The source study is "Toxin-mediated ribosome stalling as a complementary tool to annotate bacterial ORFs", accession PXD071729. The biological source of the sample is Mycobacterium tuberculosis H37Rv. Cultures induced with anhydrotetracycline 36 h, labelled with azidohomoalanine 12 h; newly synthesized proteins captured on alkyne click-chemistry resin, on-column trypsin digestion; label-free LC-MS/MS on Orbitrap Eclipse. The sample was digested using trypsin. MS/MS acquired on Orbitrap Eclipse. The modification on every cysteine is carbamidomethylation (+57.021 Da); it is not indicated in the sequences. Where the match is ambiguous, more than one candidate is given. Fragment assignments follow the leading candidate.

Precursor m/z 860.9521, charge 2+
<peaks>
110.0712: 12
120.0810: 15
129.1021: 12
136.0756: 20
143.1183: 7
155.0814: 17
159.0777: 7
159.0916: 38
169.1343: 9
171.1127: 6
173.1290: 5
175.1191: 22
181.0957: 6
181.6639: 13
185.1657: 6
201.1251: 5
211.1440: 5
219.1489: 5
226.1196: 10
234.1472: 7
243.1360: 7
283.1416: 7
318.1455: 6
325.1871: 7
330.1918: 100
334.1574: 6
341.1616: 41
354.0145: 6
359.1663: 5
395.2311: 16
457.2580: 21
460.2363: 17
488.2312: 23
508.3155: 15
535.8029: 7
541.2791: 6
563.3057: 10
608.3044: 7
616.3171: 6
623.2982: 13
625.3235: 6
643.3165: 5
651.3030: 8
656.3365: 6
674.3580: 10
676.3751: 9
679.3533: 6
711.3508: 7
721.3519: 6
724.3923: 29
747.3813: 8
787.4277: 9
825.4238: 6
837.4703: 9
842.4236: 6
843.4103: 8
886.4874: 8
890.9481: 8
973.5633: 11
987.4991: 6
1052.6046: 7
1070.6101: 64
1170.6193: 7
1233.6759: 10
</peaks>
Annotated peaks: {"234.1472": "y2", "563.3057": "y5", "676.3751": "y6", "973.5633": "y9", "1070.6101": "y10", "535.8029": "y10²⁺", "1233.6759": "y11", "155.0814": "b2", "341.1616": "b3", "488.2312": "b4", "651.3030": "b5", "129.1021": "y1-H2O", "1052.6046": "y10-H2O", "460.2363": "a4", "623.2982": "a5", "395.2311": "int(PPTV)", "508.3155": "int(PPTVI)", "120.0810": "F immonium", "136.0756": "Y immonium", "159.0916": "W immonium"}
Match: PGWFYPPTVITDISK (prob. 0.99)
Molecular formula: C84H121N17O22
Precursor error: +1.4 ppm
Intensity explained: 45%
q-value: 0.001
Measured neutral mass: 1719.890 Da